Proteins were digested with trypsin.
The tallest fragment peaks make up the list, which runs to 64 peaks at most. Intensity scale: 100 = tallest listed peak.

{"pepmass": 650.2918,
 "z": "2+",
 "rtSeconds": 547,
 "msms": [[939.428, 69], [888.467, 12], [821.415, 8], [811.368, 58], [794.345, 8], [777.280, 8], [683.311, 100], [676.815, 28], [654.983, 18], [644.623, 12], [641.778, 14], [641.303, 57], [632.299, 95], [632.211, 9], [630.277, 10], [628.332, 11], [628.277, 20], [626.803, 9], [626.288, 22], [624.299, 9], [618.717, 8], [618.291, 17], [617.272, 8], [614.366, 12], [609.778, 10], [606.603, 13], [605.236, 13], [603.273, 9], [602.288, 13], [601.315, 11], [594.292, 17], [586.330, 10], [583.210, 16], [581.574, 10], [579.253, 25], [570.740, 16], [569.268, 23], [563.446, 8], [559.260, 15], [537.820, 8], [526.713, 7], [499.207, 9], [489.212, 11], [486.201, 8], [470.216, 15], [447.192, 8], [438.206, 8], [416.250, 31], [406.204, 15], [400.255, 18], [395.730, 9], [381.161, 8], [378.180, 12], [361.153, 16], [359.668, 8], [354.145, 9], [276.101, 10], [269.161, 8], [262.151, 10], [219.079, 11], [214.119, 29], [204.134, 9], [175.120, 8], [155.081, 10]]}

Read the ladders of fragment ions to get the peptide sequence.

The precursor ion (m/z 650.2918, charge 2+) has a neutral mass of 1298.569 Da.

y series, read from the C-terminus, starting from water plus a proton (19.018):
y1 175.120: +156.102 = R
y2 262.151: +87.031 = S
y4 406.204: +144.053 = a gap that could be G + S
y5 569.268: +163.064 = Y
y6 626.288: +57.020 = G
y7 683.311: +57.023 = G
y8 811.368: +128.057 = Q
y9 939.428: +128.060 = Q
Interval from the last y ion to the full peptide (MH+): 360.15 = a gap, not read here

b ions, from the N-terminus, starting at a proton (1.007):
b ion 214.119: +213.112 = a gap that could be G + R, or N + V
b ion 361.153: +147.034 = M(+15.99)
b ion 489.212: +128.059 = Q
b ion 617.272: +128.060 = Q

Partial sequence: [213.112 Da]M(ox)QQGGY[144.053 Da]SR.

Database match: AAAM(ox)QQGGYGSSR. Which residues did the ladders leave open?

- AAA: calculated 213.111, observed 213.112
- GS: calculated 144.053, observed 144.053
The peptide's calculated mass is 1298.567 Da.

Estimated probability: 99%
What each peak is: y1 = 175.120, y2 = 262.151, y4 = 406.204, y5 = 569.268, y6 = 626.288, y7 = 683.311, y8 = 811.368, y9 = 939.428, y9++ = 470.216, y11++ = 579.253, b3 = 214.119, b4 = 361.153, b5 = 489.212, b6 = 617.272, y8-NH3 = 794.345, y11-NH3++ = 570.740, precursor-CH4SO++ = 618.291, precursor-NH3++ = 641.778